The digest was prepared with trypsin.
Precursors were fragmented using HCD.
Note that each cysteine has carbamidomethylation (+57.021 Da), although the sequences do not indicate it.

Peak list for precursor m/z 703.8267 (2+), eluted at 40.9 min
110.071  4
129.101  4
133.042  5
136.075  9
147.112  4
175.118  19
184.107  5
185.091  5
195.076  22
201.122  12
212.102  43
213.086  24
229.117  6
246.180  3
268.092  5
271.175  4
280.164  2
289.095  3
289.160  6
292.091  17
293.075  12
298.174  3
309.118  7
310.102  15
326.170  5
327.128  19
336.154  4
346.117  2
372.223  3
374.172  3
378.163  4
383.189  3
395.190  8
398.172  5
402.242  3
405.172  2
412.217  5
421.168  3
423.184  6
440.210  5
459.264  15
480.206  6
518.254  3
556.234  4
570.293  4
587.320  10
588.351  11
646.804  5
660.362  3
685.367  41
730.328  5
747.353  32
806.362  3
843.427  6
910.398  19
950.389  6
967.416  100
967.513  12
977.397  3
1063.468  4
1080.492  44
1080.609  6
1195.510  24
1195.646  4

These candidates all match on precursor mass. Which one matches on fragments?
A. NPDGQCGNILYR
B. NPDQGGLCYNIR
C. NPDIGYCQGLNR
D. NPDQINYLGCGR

Option C, NPDIGYCQGLNR.

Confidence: almost certain
Labelled peaks: 133.042 (imm(C(cam))) | 136.075 (imm(Y)) | 175.118 (y1+) | 184.107 (a2+) | 195.076 (b2-NH3+) | 212.102 (b2+) | 289.160 (y2+) | 309.118 (b3-H2O+) | 310.102 (b3-NH3+) | 326.170 (PDI internal) | 327.128 (b3+) | 346.117 (CQG internal) | 383.189 (PDIG internal) | 402.242 (y3+) | 412.217 (a4+) | 423.184 (b4-NH3+) | 440.210 (b4+) | 459.264 (y4+) | 480.206 (b5-NH3+) | 570.293 (y5-NH3+) | 587.320 (y5+) | 646.804 (y11++) | 730.328 (y6-NH3+) | 747.353 (y6+)